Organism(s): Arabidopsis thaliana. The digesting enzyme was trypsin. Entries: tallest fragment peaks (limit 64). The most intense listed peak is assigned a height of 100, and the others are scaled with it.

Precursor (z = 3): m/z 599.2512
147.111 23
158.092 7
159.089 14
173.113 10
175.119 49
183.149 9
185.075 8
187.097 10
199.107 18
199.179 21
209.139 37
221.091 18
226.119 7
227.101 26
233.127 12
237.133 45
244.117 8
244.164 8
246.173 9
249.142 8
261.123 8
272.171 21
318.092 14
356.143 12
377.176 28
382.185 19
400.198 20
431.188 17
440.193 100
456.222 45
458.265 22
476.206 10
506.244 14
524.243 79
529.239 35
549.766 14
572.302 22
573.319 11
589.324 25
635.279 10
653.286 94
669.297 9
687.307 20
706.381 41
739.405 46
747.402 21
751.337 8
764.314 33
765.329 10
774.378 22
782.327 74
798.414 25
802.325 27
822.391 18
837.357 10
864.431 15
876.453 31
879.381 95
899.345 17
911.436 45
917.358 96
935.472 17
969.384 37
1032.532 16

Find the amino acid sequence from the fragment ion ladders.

Given a precursor m/z of 599.2512 and a charge of 3+, the neutral mass equals 1794.732 Da.

For the y series, read from the C-terminus and start from water plus a proton (19.018):
y1 175.119: +156.101 = R
y3 377.176: +202.057 = a gap that may be D + S (this step gives no order)
y4 524.243: +147.067 = F
y5 653.286: +129.043 = E
y6 782.327: +129.041 = E
y7 879.381: +97.054 = P
What is left from the last y ion to MH+: 916.36 = a stretch of undetermined residues

Start at 1.007 (a proton) and follow the b series from the N-terminus:
b2 237.133: +236.126 = a gap that may be H + V (this step gives no order)
b3 400.198: +163.065 = Y
b4 529.239: +129.041 = E
b6 687.307: +158.068 = a gap that may be A + S, or G + T (this step gives no order)
b7 802.325: +115.018 = D
b8 917.358: +115.033 = D

These steps get as far as [236.126]YE[158.068]DDPEEF[202.057]R, leaving the gaps open.

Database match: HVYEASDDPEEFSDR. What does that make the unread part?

236.126 Da is HV, whose residues add up to 236.127.
158.068 Da is AS, whose residues add up to 158.069.
202.057 Da is SD, whose residues add up to 202.059.
Its calculated mass is 1794.733 Da, and the precursor gives 1794.732.

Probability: 99%
Fragment ions:
158.092 → y1-NH3
175.119 → y1
199.107 → internal PE-CO
209.139 → a2
227.101 → internal PE
237.133 → b2
318.092 → internal SDD
356.143 → internal PEE
377.176 → y3
382.185 → b3-H2O
400.198 → b3
431.188 → y7-H2O++
440.193 → y7++
524.243 → y4
529.239 → b4
635.279 → y5-H2O
653.286 → y5
669.297 → b6-H2O
687.307 → b6
764.314 → y6-H2O
782.327 → y6
802.325 → b7
879.381 → y7
899.345 → b8-H2O
917.358 → b8